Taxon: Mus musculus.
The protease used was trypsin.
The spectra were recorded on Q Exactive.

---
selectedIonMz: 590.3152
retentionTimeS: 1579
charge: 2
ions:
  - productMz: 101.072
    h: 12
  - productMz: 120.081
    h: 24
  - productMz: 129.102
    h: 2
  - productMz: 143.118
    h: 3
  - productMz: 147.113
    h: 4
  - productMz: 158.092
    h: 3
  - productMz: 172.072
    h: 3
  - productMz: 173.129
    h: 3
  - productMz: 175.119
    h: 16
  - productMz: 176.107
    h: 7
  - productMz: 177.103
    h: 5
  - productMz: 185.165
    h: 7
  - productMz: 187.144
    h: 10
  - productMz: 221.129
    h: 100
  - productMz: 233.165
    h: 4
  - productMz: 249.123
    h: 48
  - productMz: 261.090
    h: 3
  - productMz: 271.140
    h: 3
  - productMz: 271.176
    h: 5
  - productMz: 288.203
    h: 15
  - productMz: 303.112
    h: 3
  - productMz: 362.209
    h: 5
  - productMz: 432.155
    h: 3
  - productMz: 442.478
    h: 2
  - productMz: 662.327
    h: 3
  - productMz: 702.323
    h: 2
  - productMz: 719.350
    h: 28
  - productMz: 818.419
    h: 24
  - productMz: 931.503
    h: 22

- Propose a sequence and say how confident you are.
  TFLVGNMEIR - 99%

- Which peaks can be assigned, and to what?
  F immonium at 120.081, y1-NH3 at 158.092, int(GN) at 172.072, y1 at 175.119, a2 at 221.129, b2 at 249.123, int(ME) at 261.090, int(VGN) at 271.140, y2-NH3 at 271.176, y2 at 288.203, int(GNM) at 303.112, b3 at 362.209, int(GNME) at 432.155, y5 at 662.327, y6-NH3 at 702.323, y6 at 719.350, y7 at 818.419, y8 at 931.503

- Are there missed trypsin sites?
  No missed cleavages.